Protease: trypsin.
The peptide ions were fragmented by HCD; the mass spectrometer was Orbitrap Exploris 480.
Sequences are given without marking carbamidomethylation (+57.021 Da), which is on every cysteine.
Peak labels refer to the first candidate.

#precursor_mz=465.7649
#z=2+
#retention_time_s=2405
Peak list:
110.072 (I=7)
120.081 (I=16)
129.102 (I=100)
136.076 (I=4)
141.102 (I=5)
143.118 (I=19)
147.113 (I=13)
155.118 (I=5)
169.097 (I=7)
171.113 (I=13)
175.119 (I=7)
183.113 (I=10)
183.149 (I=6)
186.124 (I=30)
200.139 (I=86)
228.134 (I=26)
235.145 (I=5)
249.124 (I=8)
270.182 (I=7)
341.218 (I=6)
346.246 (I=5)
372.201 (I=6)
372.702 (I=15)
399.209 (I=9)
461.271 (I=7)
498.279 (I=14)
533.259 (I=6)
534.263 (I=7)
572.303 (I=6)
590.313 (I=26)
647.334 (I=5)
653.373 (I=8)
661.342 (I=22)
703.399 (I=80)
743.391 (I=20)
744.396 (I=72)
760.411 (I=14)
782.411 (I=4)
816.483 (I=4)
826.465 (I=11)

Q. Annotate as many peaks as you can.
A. 147.113 y1 +K, 346.246 y3 +AK, 461.271 y4 +D, 590.313 y5 +E, 703.399 y6 +L, 816.483 y7 +L, 228.134 b2 +NL, 341.218 b3 +L, 129.102 y1-H2O, 572.303 y5-H2O, 200.139 a2

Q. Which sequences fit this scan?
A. NLLEDAKK (confident)

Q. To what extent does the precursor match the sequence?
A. m/z (calc) = 465.7664; error = -3.2 ppm.

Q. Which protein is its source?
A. Periplasmic substrate binding component of ABC transporter (pRL90270, Q1M8H2, Rhizobium johnstonii), residues 191 to 198 (not unique: other genes encoding it, 17).

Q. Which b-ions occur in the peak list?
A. b2 and b3.